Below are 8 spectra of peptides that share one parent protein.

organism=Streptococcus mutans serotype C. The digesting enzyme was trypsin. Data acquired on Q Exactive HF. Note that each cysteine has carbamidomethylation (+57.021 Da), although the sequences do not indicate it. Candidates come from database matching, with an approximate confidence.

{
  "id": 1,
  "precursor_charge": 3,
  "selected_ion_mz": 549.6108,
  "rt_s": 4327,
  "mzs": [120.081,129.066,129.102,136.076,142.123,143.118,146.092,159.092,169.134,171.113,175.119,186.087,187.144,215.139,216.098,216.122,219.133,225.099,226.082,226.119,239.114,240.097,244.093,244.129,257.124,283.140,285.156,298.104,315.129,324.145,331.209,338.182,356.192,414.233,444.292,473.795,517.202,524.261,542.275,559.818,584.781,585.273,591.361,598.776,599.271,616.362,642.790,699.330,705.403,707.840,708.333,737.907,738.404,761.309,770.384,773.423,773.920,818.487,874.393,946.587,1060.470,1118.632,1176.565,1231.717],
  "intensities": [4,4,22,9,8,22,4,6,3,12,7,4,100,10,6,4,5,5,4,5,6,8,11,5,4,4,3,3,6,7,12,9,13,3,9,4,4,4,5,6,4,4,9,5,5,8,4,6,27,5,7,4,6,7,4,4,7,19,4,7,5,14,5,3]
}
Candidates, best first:
  TIQQYDKDIWHSL [near certain, 99%]
Fragment assignments:
219.133 y2
356.192 y3
542.275 y4
770.384 y6
1176.565 y9
215.139 b2
338.182 y3-H2O
524.261 y4-H2O
707.840 y11-H2O 2+
708.333 y11-NH3 2+
187.144 a2
136.076 Y immonium
159.092 W immonium
Probably co-isolated: VANELGDKINFLGVR (3+, m/z 548.97): b2 171.113, y1 175.119, b3 285.156, y3 331.209, y4 444.292, y5 591.361, b7 699.330, y6 705.403, y7 818.487, y8 946.587, y10 1118.632, y11 1231.717

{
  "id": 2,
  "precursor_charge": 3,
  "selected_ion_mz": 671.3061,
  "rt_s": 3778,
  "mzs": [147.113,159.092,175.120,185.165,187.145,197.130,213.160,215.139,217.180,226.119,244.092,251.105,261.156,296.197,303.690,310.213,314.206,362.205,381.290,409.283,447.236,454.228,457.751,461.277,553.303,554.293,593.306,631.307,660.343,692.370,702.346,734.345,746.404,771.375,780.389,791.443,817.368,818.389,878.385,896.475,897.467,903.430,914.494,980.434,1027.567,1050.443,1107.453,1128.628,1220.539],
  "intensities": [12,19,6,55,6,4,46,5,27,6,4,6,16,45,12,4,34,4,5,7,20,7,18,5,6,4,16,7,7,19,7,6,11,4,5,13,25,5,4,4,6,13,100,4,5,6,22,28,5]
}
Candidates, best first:
  KEEMLADYEDQNVWNK [near certain, 99%]
Fragment assignments:
147.113 y1
261.156 y2
447.236 y3
660.343 y5
903.430 y7
631.307 b5
702.346 b6
817.368 b7
980.434 b8
771.375 y6-NH3
251.105 b4-NH3 2+
159.092 W immonium
Probably co-isolated: VITLPAGVEVTNK (2+, m/z 670.89): b2 213.160, b3 314.206, y3 362.205, y7 746.404, y9 914.494, y10 1027.567, y11 1128.628

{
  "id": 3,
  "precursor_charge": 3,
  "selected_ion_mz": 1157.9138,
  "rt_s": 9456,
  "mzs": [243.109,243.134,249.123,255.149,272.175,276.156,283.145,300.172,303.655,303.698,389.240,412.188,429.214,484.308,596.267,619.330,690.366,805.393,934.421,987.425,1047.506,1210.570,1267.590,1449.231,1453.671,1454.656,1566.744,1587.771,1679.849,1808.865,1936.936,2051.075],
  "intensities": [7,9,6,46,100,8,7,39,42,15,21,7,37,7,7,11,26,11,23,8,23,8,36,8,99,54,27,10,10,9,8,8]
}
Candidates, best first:
  WLEFANQDLAAYIKELIGEGYLEDATELEK [near certain, 99%]
Fragment assignments:
276.156 y2
389.240 y3
619.330 y5
690.366 y6
805.393 y7
934.421 y8
1047.506 y9
1210.570 y10
1267.590 y11
1453.671 y13
1566.744 y14
1679.849 y15
1808.865 y16
1936.936 y17
300.172 b2
429.214 b3
987.425 b8-NH3
272.175 a2
243.109 int(NQ)
243.134 int(LE)

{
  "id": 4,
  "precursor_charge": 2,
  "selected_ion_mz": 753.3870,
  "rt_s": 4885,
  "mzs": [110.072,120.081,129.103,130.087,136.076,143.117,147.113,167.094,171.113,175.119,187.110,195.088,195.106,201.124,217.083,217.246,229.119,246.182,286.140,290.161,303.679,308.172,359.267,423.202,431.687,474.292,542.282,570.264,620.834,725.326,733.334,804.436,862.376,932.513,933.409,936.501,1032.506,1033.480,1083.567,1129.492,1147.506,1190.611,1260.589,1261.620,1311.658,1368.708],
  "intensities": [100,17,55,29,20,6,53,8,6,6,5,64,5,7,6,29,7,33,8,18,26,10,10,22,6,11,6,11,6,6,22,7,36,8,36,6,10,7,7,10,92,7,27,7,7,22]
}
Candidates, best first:
  HGLDFYEAVDIVK [near certain, 99%]
Fragment assignments:
147.113 y1
246.182 y2
359.267 y3
474.292 y4
936.501 y8
1083.567 y9
542.282 y9 2+
1311.658 y11
1368.708 y12
195.088 b2
308.172 b3
423.202 b4
570.264 b5
733.334 b6
862.376 b7
431.687 b7 2+
933.409 b8
1147.506 b10
1260.589 b11
129.103 y1-H2O
130.087 y1-NH3
290.161 b3-H2O
1129.492 b10-H2O
167.094 a2
143.117 int(GL-CO)
171.113 int(GL)
201.124 int(LD-CO)
229.119 int(LD)
286.140 int(GLD)
110.072 H immonium
120.081 F immonium
136.076 Y immonium

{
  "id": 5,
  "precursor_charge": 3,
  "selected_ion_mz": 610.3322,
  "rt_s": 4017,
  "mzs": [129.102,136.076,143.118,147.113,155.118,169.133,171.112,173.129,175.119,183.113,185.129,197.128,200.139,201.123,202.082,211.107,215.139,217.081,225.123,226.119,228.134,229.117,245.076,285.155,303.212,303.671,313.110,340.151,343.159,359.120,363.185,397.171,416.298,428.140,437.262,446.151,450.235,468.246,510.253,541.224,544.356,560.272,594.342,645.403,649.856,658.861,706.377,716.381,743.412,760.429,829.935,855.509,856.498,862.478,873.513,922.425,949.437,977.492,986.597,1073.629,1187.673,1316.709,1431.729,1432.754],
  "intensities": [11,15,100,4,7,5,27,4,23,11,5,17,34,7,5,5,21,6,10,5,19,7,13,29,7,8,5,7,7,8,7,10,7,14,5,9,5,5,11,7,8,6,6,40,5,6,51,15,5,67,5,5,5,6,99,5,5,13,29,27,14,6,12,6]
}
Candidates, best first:
  GINLDENSIIDTQIKR [near certain, 99%]
Fragment assignments:
175.119 y1
303.212 y2
416.298 y3
544.356 y4
645.403 y5
760.429 y6
873.513 y7
437.262 y7 2+
986.597 y8
1073.629 y9
1187.673 y10
594.342 y10 2+
1316.709 y11
658.861 y11 2+
1431.729 y12
716.381 y12 2+
829.935 y14 2+
171.112 b2
285.155 b3
200.139 y3-NH3 2+
855.509 y7-H2O
649.856 y11-H2O 2+
143.118 a2
173.129 int(SI-CO)
183.113 int(SI-H2O)
201.123 int(SI)
202.082 int(NS)
217.081 int(DT)
228.134 int(IN)
229.117 int(LD)
245.076 int(DE)
343.159 int(NLD)
359.120 int(DEN)
446.151 int(DENS)

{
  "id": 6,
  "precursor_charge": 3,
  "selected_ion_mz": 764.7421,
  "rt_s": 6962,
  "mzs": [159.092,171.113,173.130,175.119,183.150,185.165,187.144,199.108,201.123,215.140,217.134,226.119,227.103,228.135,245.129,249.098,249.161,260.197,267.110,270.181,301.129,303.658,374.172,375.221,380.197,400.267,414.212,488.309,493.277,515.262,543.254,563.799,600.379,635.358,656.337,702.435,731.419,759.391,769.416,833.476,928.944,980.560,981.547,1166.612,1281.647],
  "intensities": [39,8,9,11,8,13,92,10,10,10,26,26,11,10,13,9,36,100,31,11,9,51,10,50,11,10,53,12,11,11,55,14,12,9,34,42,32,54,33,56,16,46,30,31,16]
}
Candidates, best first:
  LYHELINKDWFMTLIDLK [near certain, 99%]
Fragment assignments:
260.197 y2
375.221 y3
488.309 y4
702.435 y6
833.476 y7
980.560 y8
1166.612 y9
1281.647 y10
414.212 b3
543.254 b4
656.337 b5
769.416 b6
563.799 b9 2+
249.161 a2
515.262 a4
187.144 int(TL-CO)
215.140 int(TL)
228.135 int(IN)
249.098 int(HE-H2O)
267.110 int(HE)
301.129 int(YH)
493.277 int(HELI)
159.092 W immonium

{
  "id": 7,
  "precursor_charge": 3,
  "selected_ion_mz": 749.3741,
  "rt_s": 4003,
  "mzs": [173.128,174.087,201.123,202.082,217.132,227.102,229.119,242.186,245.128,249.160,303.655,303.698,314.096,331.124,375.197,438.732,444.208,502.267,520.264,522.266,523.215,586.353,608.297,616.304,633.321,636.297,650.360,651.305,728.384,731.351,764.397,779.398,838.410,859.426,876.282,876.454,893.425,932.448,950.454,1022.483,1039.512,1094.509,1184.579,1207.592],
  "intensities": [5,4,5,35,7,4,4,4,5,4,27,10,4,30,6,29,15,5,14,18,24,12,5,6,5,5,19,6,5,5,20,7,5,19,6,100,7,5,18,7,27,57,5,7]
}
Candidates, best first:
  NSELKPFYDIYPEKFNNK [near certain, 99%]
Fragment assignments:
375.197 y3
522.266 y4
650.360 y5
779.398 y6
876.454 y7
438.732 y7 2+
1039.512 y8
520.264 y8 2+
202.082 b2
331.124 b3
444.208 b4
1094.509 b9
1207.592 b10
859.426 y7-NH3
1022.483 y8-NH3
314.096 b3-NH3
174.087 a2
201.123 int(DI-CO)
217.132 int(PF-CO)
227.102 int(PE)
229.119 int(DI)
242.186 int(LK)
245.128 int(PF)
502.267 int(PEKF)
523.215 int(PFYD)
616.304 int(PEKFN)
636.297 int(PFYDI)

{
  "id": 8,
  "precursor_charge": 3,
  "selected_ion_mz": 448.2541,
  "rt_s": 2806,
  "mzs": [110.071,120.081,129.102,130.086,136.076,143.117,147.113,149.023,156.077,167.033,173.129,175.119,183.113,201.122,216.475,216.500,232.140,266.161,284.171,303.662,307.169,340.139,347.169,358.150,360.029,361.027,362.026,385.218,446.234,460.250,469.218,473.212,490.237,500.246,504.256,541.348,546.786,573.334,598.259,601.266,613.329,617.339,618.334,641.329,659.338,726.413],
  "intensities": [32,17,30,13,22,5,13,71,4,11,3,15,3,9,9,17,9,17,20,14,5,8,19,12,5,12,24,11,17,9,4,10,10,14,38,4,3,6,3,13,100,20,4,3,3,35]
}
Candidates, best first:
  LDRIDILGYHK [near certain, 99%]
Fragment assignments:
147.113 y1
284.171 y2
504.256 y4
617.339 y5
385.218 b3
613.329 b5
307.169 b5 2+
726.413 b6
129.102 y1-H2O
130.086 y1-NH3
266.161 y2-H2O
201.122 a2
358.150 int(GYH)
500.246 int(DRID)
110.071 H immonium
136.076 Y immonium
Probably co-isolated: SGKLGDTLLIDGR (3+, m/z 448.92): y1 175.119, y2 232.140, y3 347.169, y4 460.250, y5 573.334, b7 659.338

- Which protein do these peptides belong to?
  Alpha-1,4 glucan phosphorylase (glgP, A0AAX1K2T9).

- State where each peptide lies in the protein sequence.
  LDRIDILGYHK (179-189), HGLDFYEAVDIVK (297-309), NSELKPFYDIYPEKFNNK (394-411), WLEFANQDLAAYIKELIGEGYLEDATELEK (420-449), GINLDENSIIDTQIKR (483-498), LYHELINKDWFMTLIDLK (691-708), KEEMLADYEDQNVWNK (714-729), TIQQYDKDIWHSL (746-758).

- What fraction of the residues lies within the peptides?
  Covered: 135 of 758 residues = 18%.